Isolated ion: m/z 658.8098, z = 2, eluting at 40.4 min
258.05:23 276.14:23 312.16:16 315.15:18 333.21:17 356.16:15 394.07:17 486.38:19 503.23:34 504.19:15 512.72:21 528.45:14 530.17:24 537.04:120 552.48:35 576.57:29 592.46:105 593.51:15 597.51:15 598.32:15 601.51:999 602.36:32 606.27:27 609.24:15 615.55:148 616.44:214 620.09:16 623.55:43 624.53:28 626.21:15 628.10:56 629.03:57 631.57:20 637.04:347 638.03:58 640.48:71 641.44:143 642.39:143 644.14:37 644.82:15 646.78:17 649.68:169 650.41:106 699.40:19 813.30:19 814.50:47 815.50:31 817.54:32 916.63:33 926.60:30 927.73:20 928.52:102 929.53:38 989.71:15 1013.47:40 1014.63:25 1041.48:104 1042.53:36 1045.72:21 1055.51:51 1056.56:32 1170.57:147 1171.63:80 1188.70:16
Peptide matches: {"DERSYYNLEK": "99%"}
Theoretical neutral mass: 1315.6044 Da | Bond coverage: 7 of 9 | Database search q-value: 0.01 | Protein: Ribosomal silencing factor RsfS (rsfS, P54457) | Protein's organism: Bacillus subtilis | Precursor neutral mass: 1315.605 Da | Stretches of unproven order: S4-Y6
Annotation: {"276.14": "y2 +EK", "503.23": "y4 +NL", "916.63": "y7 +SYY", "537.04": "y8²⁺ +R", "601.51": "y9²⁺ +E", "814.50": "b6", "928.52": "b7 +N", "1041.48": "b8 +L", "1170.57": "b9 +E", "1055.51": "y8-NH3", "592.46": "y9-H2O²⁺", "1013.47": "a8", "649.68": "precursor-H2O²⁺", "504.19": "y4+i", "815.50": "b6+i", "929.53": "b7+i", "1042.53": "b8+i", "1056.56": "y8-NH3+i", "1171.63": "b9+i"}

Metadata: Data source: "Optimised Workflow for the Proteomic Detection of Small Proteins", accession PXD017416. The sample derives from Bacillus subtilis subsp. subtilis str. 168. It compares small protein enrichment on small-pore solid phase material, alternative proteases to trypsin (Lys-C, Arg-C, chymotrypsin) and a proteogenomic search database, and applies the protocol to cells grown under 14 conditions. Sample details: strain: 168 trp+; material: cells; extract: Lys-C digest; method: LTQ Orbitrap Elite, CID. Enzyme: trypsin. Tandem mass spectra were obtained by CID. Fragment m/z values are accurate only to about 0.5.